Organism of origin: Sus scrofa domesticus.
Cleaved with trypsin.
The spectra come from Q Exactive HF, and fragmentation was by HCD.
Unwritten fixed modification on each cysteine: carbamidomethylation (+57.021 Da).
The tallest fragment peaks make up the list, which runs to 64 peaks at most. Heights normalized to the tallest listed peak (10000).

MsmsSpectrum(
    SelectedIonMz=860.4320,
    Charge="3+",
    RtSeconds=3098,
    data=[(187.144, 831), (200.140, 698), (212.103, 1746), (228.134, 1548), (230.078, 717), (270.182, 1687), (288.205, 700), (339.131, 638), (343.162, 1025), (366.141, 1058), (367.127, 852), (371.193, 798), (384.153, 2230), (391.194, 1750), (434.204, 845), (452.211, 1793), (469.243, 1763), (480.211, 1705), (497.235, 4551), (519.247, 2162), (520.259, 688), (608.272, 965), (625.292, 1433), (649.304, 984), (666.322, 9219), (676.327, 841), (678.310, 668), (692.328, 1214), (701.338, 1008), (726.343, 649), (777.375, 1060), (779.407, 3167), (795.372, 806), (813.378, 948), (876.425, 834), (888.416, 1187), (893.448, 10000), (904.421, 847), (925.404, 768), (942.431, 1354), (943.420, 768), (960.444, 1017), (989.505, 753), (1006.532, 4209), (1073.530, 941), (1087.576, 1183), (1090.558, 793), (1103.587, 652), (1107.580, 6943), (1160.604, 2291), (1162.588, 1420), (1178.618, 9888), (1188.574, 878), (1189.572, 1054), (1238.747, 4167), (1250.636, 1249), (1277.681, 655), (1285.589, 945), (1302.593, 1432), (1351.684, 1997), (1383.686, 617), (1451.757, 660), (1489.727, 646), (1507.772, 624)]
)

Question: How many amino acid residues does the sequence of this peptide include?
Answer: Residues: 23.

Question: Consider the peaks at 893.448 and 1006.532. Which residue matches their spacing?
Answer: Between the peaks lies a gap of 113.084, matching leucine or isoleucine (L/I), for which the residue mass is 113.084.

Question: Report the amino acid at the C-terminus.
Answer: Arginine, R.

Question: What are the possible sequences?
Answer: DGPNIQTSFLDNVATLNIFQTDR
Match confidence: 0.99
Other possibilities: n/a

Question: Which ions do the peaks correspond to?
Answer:
200.140 → int. NI-CO
212.103 → int. PN
228.134 → int. NI
230.078 → int. DN
343.162 → int. LDN
366.141 → b4-H2O
367.127 → b4-NH3
384.153 → b4
391.194 → y3
469.243 → a5
480.211 → b5-NH3
497.235 → b5
519.247 → y4
608.272 → b6-NH3
625.292 → b6
666.322 → y5
726.343 → b7
779.407 → y6
795.372 → b8-H2O
813.378 → b8
876.425 → y7-NH3
893.448 → y7
942.431 → b9-H2O
943.420 → b9-NH3
960.444 → b9
989.505 → y8-NH3
1006.532 → y8
1073.530 → b10
1090.558 → y9-NH3
1107.580 → y9
1160.604 → y10-H2O
1178.618 → y10
1277.681 → y11
1302.593 → b12
1489.727 → y13-NH3